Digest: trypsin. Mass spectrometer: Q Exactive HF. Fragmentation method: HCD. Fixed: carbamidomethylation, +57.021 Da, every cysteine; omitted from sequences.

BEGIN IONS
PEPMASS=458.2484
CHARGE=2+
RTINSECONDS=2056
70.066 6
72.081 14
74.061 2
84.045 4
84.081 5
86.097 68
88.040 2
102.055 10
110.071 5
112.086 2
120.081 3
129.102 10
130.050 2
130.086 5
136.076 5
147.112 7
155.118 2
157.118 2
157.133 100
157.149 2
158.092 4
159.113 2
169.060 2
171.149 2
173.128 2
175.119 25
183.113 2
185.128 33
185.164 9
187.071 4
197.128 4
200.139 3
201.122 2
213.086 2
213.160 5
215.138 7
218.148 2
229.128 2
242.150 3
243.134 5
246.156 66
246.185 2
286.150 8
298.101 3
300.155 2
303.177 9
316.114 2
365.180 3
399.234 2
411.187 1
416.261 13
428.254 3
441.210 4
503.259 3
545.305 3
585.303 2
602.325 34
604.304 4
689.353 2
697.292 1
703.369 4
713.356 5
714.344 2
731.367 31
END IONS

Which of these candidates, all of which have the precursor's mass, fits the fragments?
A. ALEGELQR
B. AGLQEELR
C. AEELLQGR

Chosen: A (ALEGELQR).

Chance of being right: 0.99
Ion assignments:
84.045	imm(E-18)
86.097	imm(L/I)
102.055	imm(E)
112.086	imm(R-17)
157.133	a2
158.092	y1-17
169.060	internal EG-18
175.119	y1
185.128	b2
187.071	internal EG
215.138	internal LE-28
242.150	internal LQ
243.134	internal LE
286.150	y2-17
298.101	internal EGE-18
300.155	internal LEG
303.177	y2
316.114	internal EGE
399.234	y3-17
416.261	y3
545.305	y4
585.303	y5-17
602.325	y5
713.356	y6-18
714.344	y6-17
731.367	y6